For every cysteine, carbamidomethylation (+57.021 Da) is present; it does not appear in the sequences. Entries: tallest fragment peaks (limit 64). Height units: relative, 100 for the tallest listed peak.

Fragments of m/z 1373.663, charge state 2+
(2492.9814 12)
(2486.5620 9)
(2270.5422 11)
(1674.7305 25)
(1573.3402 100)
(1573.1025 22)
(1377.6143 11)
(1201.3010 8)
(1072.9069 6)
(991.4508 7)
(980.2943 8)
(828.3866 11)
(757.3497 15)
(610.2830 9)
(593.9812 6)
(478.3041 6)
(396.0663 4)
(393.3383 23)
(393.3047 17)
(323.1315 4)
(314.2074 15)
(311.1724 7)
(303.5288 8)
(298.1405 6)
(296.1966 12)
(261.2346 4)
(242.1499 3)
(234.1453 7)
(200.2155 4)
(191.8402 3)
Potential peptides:
1. LSLLQSLSTEPAEAWEYAFNFDSK (prob. 90%)
Mods: none
Molecular formula: C126H184N28O41
Calculated mass: 2745.3174 Da
Intensity explained: 31%
Backbone bonds with an ion: 8 of 23
Residues the ladder does not order: L1-L3, L4-E10, P11-E13, A14-E16, N20-D22, S23-K24
Assignments:
  234.1453 y2
  610.2830 y5
  757.3497 y6
  828.3866 y7
  991.4508 y8
  1377.6143 y11
  1674.7305 y14
  314.2074 b3
  296.1966 b3-H2O
  298.1405 EPA internal

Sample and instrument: This sample is of Schistosoma mansoni origin. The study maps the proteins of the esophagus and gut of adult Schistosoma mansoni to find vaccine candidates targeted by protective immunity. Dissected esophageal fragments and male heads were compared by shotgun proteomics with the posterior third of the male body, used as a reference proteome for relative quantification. Recorded for this sample: material: esophageal fragment; time: adult, 45 days after mouse infection. Cleavage enzyme: trypsin.